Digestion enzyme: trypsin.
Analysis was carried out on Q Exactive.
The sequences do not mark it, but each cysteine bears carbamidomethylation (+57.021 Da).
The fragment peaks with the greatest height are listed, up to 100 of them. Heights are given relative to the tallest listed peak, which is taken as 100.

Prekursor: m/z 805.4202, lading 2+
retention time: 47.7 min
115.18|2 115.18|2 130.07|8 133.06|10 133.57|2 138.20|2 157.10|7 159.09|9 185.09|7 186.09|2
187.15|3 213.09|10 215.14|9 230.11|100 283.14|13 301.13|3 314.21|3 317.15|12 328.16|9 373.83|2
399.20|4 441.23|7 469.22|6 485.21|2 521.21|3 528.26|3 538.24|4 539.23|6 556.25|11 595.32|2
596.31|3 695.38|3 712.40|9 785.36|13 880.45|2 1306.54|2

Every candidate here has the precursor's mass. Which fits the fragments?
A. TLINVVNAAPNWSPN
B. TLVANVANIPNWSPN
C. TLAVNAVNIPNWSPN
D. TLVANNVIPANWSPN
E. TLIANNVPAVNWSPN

Best fit: D
Matched fragment ions of the b and y series: 5 for A, 5 for B, 4 for C, 7 for D and 4 for E.

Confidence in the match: 99%
Marked peaks:
| m/z | ion |
|---|---|
| 133.06 | y1+ |
| 230.11 | y2+ |
| 317.15 | y3+ |
| 785.36 | y7+ |
| 215.14 | b2+ |
| 314.21 | b3+ |
| 712.40 | b7+ |
| 213.09 | y2-NH3+ |
| 485.21 | y4-H2O+ |
| 595.32 | b6-H2O+ |
| 596.31 | b6-NH3+ |
| 695.38 | b7-NH3+ |
| 187.15 | a2+ |
| 157.10 | int(SP-CO) |
| 185.09 | int(SP) |
| 186.09 | int(AN) |
| 283.14 | int(PAN) |
| 301.13 | int(NW) |
| 328.16 | int(NNV) |
| 399.20 | int(VANN) |
| 469.22 | int(PANW) |
| 556.25 | int(PANWS) |
| 159.09 | imm. W |